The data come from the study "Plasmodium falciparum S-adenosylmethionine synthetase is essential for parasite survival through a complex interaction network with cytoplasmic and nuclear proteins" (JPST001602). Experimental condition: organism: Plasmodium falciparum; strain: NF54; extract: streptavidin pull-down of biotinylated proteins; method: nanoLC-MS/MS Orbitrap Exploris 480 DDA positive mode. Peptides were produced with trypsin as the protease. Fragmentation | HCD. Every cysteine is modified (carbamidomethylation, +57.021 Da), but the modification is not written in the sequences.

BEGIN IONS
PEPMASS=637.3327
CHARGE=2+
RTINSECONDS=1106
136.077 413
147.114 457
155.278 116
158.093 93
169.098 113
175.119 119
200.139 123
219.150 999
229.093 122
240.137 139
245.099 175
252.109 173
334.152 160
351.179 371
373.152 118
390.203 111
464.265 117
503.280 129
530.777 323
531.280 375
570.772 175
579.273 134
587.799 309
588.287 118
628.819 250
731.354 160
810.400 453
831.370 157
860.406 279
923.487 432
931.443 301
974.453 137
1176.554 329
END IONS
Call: VNHINESYGIK
ID confidence: 99%
Theoretical neutral mass: 1272.6463 Da; Precursor error: +3.6 ppm; Matched intensity: 48%; Backbone bonds with an ion: 5 of 10; Residues the ladder does not order: N5-I10
Fragment annotation: 147.114 (y1), 810.400 (y7), 923.487 (y8), 530.777 (y9(2+)), 587.799 (y10(2+)), 351.179 (b3), 464.265 (b4), 334.152 (b3-NH3), 628.819 (precursor-NH3(2+)), 252.109 (NH internal), 136.077 (Y immonium), 531.280 (y9(2+) M+1)